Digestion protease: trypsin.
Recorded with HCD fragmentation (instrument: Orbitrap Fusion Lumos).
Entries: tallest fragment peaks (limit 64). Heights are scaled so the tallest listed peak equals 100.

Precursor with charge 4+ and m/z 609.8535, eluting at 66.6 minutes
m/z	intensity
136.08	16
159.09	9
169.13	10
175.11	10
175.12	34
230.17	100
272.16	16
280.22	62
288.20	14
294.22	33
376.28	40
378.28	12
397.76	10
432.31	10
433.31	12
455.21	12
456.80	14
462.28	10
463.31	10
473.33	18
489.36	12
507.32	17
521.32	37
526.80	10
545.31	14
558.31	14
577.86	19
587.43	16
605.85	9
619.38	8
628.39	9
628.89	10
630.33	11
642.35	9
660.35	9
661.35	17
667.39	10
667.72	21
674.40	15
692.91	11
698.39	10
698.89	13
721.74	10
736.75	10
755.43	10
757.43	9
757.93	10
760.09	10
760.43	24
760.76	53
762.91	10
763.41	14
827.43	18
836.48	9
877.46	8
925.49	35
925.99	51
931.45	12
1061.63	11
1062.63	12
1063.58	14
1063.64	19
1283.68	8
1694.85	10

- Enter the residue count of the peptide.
  14 amino acid residues.

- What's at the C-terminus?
  Arginine, symbol R.

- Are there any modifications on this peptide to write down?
  Yes, namely a TMT 6/10/11-plex tag on the N-terminus, a TMT 6/10/11-plex tag on K1 and a TMT 6/10/11-plex tag on K11.

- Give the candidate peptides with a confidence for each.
  (tmt)-K(tmt)PVEELTEEEK(tmt)YVR
Est. probability: 99%

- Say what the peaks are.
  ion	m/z
imm Y	136.08
y1	175.12
tag ion	230.17
b1 2+	294.22
y4 2+	397.76
internal PVEE	455.21
b4 2+	456.80
y5 2+	462.28
b5 2+	521.32
y6 2+	526.80
b6 2+	577.86
b1	587.43
b7-H2O 2+	619.38
b7 2+	628.39
b7 2+ 13C	628.89
b11 3+	667.39
b11 3+ 13C	667.72
b8 2+	692.91
y9 2+	698.39
y9 2+ 13C	698.89
b12 3+	721.74
b9 2+	757.43
b9 2+ 13C	757.93
y10 2+	762.91
y10 2+ 13C	763.41
y11 2+	827.43
y13 2+	925.49
y13 2+ 13C	925.99